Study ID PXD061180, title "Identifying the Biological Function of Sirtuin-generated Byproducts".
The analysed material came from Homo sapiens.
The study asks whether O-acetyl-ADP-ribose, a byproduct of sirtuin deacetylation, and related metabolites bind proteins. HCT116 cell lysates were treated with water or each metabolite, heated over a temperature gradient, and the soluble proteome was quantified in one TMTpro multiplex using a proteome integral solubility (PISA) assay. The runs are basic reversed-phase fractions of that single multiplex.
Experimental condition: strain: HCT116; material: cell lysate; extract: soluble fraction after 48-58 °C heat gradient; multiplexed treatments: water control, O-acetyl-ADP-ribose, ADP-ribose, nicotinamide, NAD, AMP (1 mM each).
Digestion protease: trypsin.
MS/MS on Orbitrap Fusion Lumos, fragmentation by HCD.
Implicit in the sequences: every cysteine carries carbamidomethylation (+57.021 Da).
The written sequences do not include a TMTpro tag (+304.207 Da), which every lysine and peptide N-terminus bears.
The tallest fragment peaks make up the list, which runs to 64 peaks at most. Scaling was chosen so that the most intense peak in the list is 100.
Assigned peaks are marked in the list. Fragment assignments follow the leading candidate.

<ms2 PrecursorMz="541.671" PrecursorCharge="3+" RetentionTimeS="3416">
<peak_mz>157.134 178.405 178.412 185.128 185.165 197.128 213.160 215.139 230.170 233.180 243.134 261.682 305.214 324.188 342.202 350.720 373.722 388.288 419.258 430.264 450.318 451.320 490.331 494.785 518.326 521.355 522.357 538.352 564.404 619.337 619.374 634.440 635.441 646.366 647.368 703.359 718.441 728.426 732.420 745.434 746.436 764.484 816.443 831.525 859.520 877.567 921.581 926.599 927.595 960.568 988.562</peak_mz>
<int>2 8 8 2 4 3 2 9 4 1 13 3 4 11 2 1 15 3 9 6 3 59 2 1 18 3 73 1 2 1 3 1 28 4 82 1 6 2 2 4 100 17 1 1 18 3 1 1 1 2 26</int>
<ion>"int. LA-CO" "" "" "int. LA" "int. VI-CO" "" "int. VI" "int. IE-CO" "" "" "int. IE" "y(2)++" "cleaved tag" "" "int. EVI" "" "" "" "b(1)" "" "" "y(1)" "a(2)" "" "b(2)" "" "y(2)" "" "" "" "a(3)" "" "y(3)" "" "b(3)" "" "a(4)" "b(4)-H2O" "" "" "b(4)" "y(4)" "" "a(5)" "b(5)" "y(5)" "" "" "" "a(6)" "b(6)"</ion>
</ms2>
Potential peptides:
* NVEVIELAK: confident
Mods: only the fixed ones; Elemental formula: C61[13C]14H129N13[15N]4O21; Intensity explained: 84%; Backbone bonds with an ion: 8 of 8; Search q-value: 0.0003; Source protein: AP-3 complex subunit beta-1 (AP3B1, O00203); Residues: 650-658; Organism: Homo sapiens; Measured neutral mass: 1621.991 Da